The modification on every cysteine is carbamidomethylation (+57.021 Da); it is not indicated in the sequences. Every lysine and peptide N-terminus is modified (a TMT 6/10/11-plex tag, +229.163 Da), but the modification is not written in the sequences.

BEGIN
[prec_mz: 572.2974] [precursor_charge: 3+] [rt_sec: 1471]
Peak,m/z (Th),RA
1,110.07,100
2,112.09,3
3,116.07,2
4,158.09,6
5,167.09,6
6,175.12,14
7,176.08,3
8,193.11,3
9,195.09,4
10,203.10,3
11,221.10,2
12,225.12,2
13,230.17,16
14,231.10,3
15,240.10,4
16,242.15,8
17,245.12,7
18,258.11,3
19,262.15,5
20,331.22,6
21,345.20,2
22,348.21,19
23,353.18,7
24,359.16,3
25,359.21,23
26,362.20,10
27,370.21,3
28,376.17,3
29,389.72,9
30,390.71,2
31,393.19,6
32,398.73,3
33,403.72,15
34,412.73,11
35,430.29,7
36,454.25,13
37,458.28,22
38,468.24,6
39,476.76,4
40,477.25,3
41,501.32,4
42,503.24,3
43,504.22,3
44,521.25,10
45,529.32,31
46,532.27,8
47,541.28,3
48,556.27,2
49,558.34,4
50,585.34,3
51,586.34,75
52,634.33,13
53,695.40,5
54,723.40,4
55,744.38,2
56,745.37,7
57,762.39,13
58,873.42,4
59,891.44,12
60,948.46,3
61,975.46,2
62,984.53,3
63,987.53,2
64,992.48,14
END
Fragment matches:
- 175.12: y1 +R
- 262.15: y2 +S
- 393.19: y3 +M
- 521.25: y4 +Q
- 634.33: y5 +L
- 762.39: y6 +Q
- 891.44: y7 +E
- 992.48: y8 +T
- 359.21: b1 +E
- 458.28: b2 +V
- 529.32: b3 +A
- 586.34: b4 +G
- 723.40: b5 +H
- 362.20: b5²⁺
- 412.73: b6²⁺ +T
- 477.25: b7²⁺ +E
- 541.28: b8²⁺ +Q
- 158.09: y1-NH3
- 245.12: y2-NH3
- 376.17: y3-NH3
- 503.24: y4-H2O
- 504.22: y4-NH3
- 744.38: y6-H2O
- 745.37: y6-NH3
- 873.42: y7-H2O
- 975.46: y8-NH3
- 556.27: y9-H2O²⁺
- 403.72: b6-H2O²⁺
- 468.24: b7-H2O²⁺
- 532.27: b8-H2O²⁺
- 331.22: a1
- 430.29: a2
- 501.32: a3
- 558.34: a4
- 695.40: a5
- 167.09: int GH-CO
- 195.09: int GH
- 203.10: int TE-CO
- 231.10: int TE
- 240.10: int EQ-H2O
- 242.15: int QL
- 258.11: int EQ
- 359.16: int TEQ
- 370.21: int QLQ
- 110.07: imm. H
- 112.09: imm. R-NH3
- 230.17: whole tag
Call: EVAGHTEQLQMSR 0.99
Precursor mass error: +1.9 ppm | Share of listed intensity explained: 86% | Bond coverage: 12 of 12 | From protein: Keratin, type I cytoskeletal 19 (KRT19, P08727) | Position in protein: 281-293 | Organism: Homo sapiens | Precursor neutral mass: 1713.870 Da | Order taken from the database: none

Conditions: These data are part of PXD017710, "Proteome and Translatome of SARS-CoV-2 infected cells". Organism(s): Homo sapiens. Sample conditions: run type: fraction series; material: cells; fraction: 4. The digestion used trypsin. These are HCD spectra acquired on Q Exactive HF.